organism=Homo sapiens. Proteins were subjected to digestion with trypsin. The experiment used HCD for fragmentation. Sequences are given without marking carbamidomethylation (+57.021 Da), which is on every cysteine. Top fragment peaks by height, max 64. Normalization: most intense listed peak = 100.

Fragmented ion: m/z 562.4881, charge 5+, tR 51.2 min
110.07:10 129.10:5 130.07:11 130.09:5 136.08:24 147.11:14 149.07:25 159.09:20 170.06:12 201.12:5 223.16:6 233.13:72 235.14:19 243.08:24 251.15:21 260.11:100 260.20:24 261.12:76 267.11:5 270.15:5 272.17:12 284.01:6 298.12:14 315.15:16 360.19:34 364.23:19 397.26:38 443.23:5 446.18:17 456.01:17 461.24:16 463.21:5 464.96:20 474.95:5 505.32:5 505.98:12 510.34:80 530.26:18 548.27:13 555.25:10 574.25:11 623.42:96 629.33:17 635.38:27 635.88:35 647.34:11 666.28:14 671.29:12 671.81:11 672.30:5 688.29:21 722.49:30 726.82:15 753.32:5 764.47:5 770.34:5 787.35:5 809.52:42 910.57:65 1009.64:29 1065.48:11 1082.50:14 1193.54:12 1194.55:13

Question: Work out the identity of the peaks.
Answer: 147.11 y1+ +K; 260.20 y2+ +I; 397.26 y3+ +H; 510.34 y4+ +L; 623.42 y5+ +I; 722.49 y6+ +V; 809.52 y7+ +S; 910.57 y8+ +T; 1009.64 y9+ +V; 505.32 y9++; 635.38 y11++ +PY; 260.11 b2+ +MQ; 446.18 b3+ +W; 574.25 b4+ +Q; 688.29 b5+ +N; 787.35 b6+ +V; 726.82 b12++; 770.34 b13++ +S; 129.10 y1-H2O+; 130.09 y1-NH3+; 243.08 b2-NH3+; 201.12 int VT; 223.16 int LH-CO; 233.13 int PY-CO; 251.15 int LH; 261.12 int PY; 267.11 int EH; 315.15 int QW; 360.19 int PYV; 364.23 int ILH; 461.24 int PYVT; 548.27 int PYVTS; 647.34 int PYVTSV; 110.07 imm(H); 136.08 imm(Y); 159.09 imm(W); 635.88 y11++ isotope

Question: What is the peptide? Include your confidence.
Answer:
1. MQWQNVEHVGDQSPYVTSVILHIK [99%]